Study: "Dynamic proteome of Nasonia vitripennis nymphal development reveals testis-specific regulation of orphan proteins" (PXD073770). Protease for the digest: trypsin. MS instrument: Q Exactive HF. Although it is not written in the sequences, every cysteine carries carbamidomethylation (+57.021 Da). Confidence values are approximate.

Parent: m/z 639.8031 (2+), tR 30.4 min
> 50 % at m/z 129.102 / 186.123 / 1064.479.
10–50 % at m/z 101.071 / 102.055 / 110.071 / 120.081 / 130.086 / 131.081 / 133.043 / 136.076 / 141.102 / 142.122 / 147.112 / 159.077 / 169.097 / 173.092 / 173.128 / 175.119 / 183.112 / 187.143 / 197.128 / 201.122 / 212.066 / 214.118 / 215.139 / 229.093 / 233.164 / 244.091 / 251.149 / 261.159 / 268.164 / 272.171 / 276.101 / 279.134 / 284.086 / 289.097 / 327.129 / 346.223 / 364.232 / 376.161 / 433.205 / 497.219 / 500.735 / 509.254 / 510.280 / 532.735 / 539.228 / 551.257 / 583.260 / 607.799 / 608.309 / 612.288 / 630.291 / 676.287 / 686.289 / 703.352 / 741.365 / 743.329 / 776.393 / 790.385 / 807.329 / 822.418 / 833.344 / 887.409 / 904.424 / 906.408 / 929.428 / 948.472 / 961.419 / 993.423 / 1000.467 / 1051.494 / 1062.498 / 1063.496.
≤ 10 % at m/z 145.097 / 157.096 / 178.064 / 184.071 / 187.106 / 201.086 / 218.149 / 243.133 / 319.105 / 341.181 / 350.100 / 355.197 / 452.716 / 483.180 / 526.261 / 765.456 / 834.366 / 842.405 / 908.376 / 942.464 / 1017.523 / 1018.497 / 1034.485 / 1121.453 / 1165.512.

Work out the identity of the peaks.
y1 +K = 147.112, y5 = 539.228, y6 +H = 676.287, y7 +M = 807.329, y8 +V = 906.408, y9 +S = 993.423, y9++ = 497.219, y10 +A = 1064.479, y10++ = 532.735, y11 +T = 1165.512, y11++ = 583.260, b2 +IT = 215.139, b8 = 887.409, y1-H2O = 129.102, y1-NH3 = 130.086, y6-CH4SO = 612.288, y7-CH4SO = 743.329, y9-CH4SO = 929.428, y10-CH4SO = 1000.467, y10-CH4SO++ = 500.735, b2-H2O = 197.128, b3-H2O = 268.164, b4-H2O = 355.197, a2 = 187.143, p-CH4SO++ = 607.799, immonium H = 110.071

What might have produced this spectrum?
ITASVMHM[+15.9949]GGMK (strong, 95%); alternatively ITASVMHMGGM[+15.9949]K (very weak, 5%)
Localization is not certain.

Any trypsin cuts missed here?
No missed sites.

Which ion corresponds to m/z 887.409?
Identity of m/z 887.409: b8 - the first 8 residues (ITASVMHM), charge 1+.